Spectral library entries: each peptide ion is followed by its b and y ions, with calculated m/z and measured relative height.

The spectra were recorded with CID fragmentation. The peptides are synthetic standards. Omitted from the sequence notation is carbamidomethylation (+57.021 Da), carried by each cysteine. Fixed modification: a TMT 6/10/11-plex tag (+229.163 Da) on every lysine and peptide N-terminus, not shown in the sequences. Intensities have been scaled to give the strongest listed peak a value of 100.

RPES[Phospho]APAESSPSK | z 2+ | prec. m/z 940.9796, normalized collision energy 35
* (376.276, 27) = y1
* (386.271, 95) = b1
* (463.308, 4) = y2
* (474.231, 3) = b6(2+)
* (483.324, 14) = b2
* (516.282, 2) = y8(2+)
* (560.361, 78) = y3
* (574.271, 5) = b8(2+)
* (612.367, 100) = b3
* (617.787, 9) = b9(2+)
* (647.393, 40) = y4
* (661.303, 4) = b10(2+)
* (699.821, 15) = y11(2+)
* (709.829, 10) = b11(2+)
* (734.425, 78) = y5
* (748.348, 2) = y12(2+)
* (753.345, 52) = b12(2+)
* (779.365, 4) = b4
* (850.402, 19) = b5
* (863.467, 56) = y6
* (1018.492, 7) = b7
* (1031.557, 64) = y8
* (1102.594, 32) = y9
* (1147.535, 28) = b8
* (1234.567, 7) = b9
* (1269.593, 33) = y10
* (1321.599, 6) = b10
* (1398.635, 56) = y11
* (1495.688, 19) = y12

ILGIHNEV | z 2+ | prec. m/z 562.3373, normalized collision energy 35
* (334.672, 6) = y6(2+)
* (343.254, 3) = b1
* (361.172, 4) = y3
* (382.255, 20) = b5(2+)
* (439.276, 34) = b6(2+)
* (456.338, 3) = b2
* (498.231, 10) = y4
* (503.798, 100) = b7(2+)
* (513.360, 12) = b3
* (626.444, 24) = b4
* (668.336, 2) = y6
* (763.503, 23) = b5
* (781.420, 2) = y7
* (877.546, 1) = b6

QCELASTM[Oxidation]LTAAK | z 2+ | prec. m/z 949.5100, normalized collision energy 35
* (376.276, 100) = y1
* (518.350, 50) = y3
* (619.398, 100) = y4
* (647.302, 100) = b3
* (732.482, 50) = y5
* (760.386, 100) = b4
* (831.423, 100) = b5

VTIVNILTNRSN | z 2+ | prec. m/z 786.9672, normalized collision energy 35
* (329.239, 51) = b1
* (376.194, 6) = y3
* (430.286, 40) = b2
* (490.237, 10) = y4
* (515.786, 12) = y9(2+)
* (543.370, 58) = b3
* (572.328, 3) = y10(2+)
* (591.284, 23) = y5
* (622.852, 4) = y11(2+)
* (642.439, 46) = b4
* (677.424, 41) = b10(2+)
* (704.369, 31) = y6
* (720.940, 100) = b11(2+)
* (756.482, 95) = b5
* (817.453, 9) = y7
* (869.566, 55) = b6
* (931.496, 38) = y8
* (982.650, 42) = b7
* (1030.564, 44) = y9
* (1083.698, 17) = b8
* (1143.648, 23) = y10
* (1197.740, 5) = b9
* (1244.696, 74) = y11